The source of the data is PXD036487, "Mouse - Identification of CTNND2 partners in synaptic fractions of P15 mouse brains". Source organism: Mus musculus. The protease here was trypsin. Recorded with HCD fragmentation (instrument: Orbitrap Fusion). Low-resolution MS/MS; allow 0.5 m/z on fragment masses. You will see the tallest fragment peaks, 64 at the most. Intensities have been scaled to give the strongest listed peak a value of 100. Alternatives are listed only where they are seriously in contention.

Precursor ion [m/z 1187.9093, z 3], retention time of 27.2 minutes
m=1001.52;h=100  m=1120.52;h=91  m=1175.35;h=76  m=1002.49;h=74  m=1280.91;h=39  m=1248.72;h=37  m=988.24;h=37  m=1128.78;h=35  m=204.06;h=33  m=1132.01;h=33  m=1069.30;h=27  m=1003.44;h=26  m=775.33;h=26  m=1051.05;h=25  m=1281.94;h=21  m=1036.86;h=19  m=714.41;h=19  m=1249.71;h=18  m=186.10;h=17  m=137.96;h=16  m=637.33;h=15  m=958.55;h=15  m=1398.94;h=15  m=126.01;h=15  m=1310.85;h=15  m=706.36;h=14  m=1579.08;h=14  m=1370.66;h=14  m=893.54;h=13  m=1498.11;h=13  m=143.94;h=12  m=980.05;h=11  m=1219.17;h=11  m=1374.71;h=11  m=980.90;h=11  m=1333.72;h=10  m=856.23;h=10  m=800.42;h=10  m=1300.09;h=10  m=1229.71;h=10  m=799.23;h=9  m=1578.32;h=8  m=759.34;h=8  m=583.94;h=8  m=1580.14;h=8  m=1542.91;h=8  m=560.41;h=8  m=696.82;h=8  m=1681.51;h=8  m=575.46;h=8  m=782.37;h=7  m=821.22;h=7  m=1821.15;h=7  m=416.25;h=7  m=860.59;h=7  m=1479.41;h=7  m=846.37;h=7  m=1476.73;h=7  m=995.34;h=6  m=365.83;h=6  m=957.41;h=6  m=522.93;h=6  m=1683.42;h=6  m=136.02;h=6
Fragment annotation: no assignments
Interpretation: unidentified
Precursor neutral mass: 3560.706 Da